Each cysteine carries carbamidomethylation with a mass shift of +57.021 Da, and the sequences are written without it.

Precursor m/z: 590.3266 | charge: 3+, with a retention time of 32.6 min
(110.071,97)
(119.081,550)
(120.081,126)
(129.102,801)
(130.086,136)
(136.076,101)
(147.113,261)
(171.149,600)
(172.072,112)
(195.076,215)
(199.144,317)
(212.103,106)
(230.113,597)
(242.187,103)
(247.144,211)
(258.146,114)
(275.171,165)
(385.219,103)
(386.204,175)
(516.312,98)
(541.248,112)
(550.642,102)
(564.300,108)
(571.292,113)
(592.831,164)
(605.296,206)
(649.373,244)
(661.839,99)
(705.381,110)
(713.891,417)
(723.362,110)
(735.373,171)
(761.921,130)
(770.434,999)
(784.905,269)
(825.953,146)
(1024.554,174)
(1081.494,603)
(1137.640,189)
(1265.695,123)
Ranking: {"TQLEINGRNNLIQQK": "very strong, 99%"}
Molecular formula: C74H129N25O25
Intensity explained: 51%
Backbone bonds with an ion: 7 of 14
Order not shown by the fragments: T1-Q2, N6-L11, I12-Q13
Peak identities: y1 +K at 147.113, y2 +Q at 275.171, y4 +IQ at 516.312, y10^2 at 592.831, y11^2 +I at 649.373, y12^2 +E at 713.891, y13^2 +L at 770.434, b2 +TQ at 230.113, y1-18 at 129.102, y1-17 at 130.086, y2-17 at 258.146, y3-18 at 385.219, y3-17 at 386.204, y12-17^2 at 705.381, y13-17^2 at 761.921, y14-17^2 at 825.953, b2-18 at 212.103, int NG at 172.072

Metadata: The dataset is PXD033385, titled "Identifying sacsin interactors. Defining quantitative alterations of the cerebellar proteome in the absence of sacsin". The study's record names Homo sapiens and Mus musculus. Sample details: strain: C57BL/6; material: cerebellum; genotype: wild type; extract: whole tissue lysate (8 M urea); method: Orbitrap Exploris 480. Enzyme used for proteolysis: trypsin. Fragmentation used: HCD.